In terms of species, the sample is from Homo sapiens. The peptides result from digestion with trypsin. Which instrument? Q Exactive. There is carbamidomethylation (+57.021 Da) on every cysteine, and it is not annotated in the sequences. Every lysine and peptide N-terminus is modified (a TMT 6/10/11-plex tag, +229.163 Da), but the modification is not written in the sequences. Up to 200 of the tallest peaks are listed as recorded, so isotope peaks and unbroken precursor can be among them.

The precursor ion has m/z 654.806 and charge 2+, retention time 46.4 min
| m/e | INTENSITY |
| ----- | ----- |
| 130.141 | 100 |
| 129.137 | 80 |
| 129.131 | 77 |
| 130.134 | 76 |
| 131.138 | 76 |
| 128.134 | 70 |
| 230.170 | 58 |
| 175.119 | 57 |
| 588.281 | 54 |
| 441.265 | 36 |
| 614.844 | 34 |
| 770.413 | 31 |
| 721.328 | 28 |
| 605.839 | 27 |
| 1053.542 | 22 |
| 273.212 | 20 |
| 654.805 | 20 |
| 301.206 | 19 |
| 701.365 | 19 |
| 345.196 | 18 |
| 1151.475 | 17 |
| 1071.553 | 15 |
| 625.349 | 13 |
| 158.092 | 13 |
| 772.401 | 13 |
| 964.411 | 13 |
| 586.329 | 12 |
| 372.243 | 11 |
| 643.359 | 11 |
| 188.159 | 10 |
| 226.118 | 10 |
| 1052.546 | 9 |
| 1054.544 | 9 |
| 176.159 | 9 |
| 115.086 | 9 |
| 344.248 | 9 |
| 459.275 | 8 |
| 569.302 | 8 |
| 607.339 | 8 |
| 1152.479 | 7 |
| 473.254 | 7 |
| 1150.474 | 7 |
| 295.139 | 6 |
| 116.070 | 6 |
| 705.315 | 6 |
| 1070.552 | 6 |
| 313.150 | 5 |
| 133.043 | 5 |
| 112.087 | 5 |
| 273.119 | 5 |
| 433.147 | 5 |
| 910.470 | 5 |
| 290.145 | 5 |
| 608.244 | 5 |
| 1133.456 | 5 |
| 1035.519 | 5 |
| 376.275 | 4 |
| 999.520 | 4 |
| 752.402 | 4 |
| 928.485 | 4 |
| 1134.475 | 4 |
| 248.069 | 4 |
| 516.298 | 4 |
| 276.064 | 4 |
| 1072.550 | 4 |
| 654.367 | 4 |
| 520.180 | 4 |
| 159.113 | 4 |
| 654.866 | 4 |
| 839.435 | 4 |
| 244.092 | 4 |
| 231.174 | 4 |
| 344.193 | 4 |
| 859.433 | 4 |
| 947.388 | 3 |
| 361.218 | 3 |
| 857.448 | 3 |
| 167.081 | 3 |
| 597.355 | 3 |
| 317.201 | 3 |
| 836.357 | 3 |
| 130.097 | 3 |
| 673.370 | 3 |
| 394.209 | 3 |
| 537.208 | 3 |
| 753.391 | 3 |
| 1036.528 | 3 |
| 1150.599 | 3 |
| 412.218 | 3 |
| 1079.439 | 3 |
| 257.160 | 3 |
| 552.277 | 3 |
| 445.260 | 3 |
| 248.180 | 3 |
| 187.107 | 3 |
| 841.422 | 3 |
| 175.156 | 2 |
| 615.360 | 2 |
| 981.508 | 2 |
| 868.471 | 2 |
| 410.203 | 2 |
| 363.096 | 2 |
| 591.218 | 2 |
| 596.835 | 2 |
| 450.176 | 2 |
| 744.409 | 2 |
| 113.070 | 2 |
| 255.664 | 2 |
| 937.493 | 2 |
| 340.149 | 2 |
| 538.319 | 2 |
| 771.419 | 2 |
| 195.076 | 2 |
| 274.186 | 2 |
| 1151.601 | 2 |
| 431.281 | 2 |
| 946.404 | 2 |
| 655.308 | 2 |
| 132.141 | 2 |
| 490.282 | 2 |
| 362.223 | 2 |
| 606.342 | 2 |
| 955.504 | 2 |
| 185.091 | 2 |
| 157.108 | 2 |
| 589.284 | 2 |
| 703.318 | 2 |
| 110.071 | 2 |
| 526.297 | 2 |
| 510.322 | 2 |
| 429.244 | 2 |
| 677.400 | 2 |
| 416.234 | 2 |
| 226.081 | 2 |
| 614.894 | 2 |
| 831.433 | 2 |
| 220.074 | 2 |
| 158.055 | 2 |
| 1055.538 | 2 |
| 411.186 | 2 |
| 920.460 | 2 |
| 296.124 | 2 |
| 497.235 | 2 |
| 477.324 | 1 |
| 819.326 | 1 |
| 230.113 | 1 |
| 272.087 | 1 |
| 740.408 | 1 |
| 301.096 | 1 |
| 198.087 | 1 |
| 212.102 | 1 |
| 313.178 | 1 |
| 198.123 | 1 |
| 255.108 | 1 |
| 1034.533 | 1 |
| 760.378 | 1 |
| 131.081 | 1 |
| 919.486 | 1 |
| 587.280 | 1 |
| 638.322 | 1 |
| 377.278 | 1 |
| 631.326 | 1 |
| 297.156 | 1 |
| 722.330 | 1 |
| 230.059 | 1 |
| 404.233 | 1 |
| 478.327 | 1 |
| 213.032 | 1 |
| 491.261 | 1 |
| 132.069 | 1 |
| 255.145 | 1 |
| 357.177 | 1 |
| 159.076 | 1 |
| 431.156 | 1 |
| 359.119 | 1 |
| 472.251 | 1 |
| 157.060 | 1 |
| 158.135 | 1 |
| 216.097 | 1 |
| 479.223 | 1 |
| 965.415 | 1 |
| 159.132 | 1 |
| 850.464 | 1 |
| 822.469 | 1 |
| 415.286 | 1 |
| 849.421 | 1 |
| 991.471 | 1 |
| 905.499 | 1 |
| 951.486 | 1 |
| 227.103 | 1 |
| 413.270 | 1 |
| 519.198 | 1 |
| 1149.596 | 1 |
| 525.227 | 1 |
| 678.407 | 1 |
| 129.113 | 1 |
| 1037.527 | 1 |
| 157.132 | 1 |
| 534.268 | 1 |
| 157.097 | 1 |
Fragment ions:
| m/z | ion |
|---|---|
| 112.09 | imm R-17 |
| 128.13 | tag reporter |
| 129.11 | imm R |
| 129.13 | tag reporter |
| 129.14 | tag reporter |
| 130.13 | tag reporter |
| 130.14 | tag reporter |
| 131.14 | tag reporter |
| 132.14 | tag reporter+i |
| 133.04 | imm C(cam) |
| 157.11 | y1-18 |
| 158.09 | y1-17 |
| 175.12 | y1 |
| 230.17 | tag ion |
| 231.17 | tag ion+i |
| 273.12 | y2-17 |
| 290.15 | y2 |
| 317.20 | a1 |
| 345.20 | b1 |
| 357.18 | internal QDL |
| 363.10 | internal SCD |
| 433.15 | y3-17 |
| 445.26 | a2 |
| 450.18 | y3 |
| 473.25 | b2 |
| 519.20 | y4-18 |
| 520.18 | y4-17 |
| 537.21 | y4 |
| 588.28 | b3 |
| 589.28 | b3+i |
| 591.22 | y5-17 |
| 608.24 | y5 |
| 654.81 | parent^2 |
| 655.31 | parent^2+i |
| 673.37 | a4 |
| 701.37 | b4 |
| 703.32 | y6-18 |
| 721.33 | y6 |
| 722.33 | y6+i |
| 744.41 | a5 |
| 772.40 | b5 |
| 819.33 | y7-17 |
| 831.43 | a6 |
| 836.36 | y7 |
| 841.42 | b6-18 |
| 859.43 | b6 |
| 946.40 | y8-18 |
| 947.39 | y8-17 |
| 964.41 | y8 |
| 965.42 | y8+i |
Peptide: DQDLASCDR
How sure: secure
Calculated mass: 1307.5979 Da; Explained intensity: 57%; From protein: Putative RNA-binding protein Luc7-like 2 (LUC7L2, Q9Y383); Precursor neutral mass: 1307.597 Da